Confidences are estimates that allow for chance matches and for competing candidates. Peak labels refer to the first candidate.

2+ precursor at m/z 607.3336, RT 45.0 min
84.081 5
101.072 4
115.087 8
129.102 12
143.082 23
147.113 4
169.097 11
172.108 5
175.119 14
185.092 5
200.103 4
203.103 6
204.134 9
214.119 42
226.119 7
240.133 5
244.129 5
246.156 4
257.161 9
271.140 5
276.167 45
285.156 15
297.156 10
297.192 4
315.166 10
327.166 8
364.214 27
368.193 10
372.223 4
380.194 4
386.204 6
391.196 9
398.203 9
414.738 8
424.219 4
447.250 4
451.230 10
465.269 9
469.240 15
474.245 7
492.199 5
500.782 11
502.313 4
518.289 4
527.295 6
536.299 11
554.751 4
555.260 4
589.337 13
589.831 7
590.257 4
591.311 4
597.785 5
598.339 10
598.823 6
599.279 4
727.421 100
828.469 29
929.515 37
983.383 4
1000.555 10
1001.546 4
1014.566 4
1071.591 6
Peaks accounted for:
  175.119 y1
  246.156 y2
  502.313 y4
  727.421 y6
  364.214 y6^2
  828.469 y7
  414.738 y7^2
  929.515 y8
  1000.555 y9
  500.782 y9^2
  1071.591 y10
  536.299 y10^2
  143.082 b2
  214.119 b3
  285.156 b4
  386.204 b5
  527.295 y10-H2O^2
  368.193 b5-H2O
  469.240 b6-H2O
  115.087 a2
  257.161 a4
  598.823 p-NH3^2
  172.108 internal-QA-CO
  185.092 internal-TT-H2O
  200.103 internal-QA
  203.103 internal-TT
  226.119 internal-PQ
  244.129 internal-AAT
  297.156 internal-PQA
  315.166 internal-AAAT
  327.166 internal-TPQ
  398.203 internal-TPQA
  101.072 Q immonium
Candidates:
- AAAATTPQAK[Carbamidomethyl]AR 70%

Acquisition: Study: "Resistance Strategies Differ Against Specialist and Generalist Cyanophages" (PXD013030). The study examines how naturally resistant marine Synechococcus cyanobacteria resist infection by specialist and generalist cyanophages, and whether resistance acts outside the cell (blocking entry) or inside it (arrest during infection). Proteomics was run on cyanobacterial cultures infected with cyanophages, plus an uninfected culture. Experimental condition: organism: Synechococcus; treatment: cyanophage infection. Cleaved with trypsin. MS instrument: Q Exactive | fragmentation: HCD.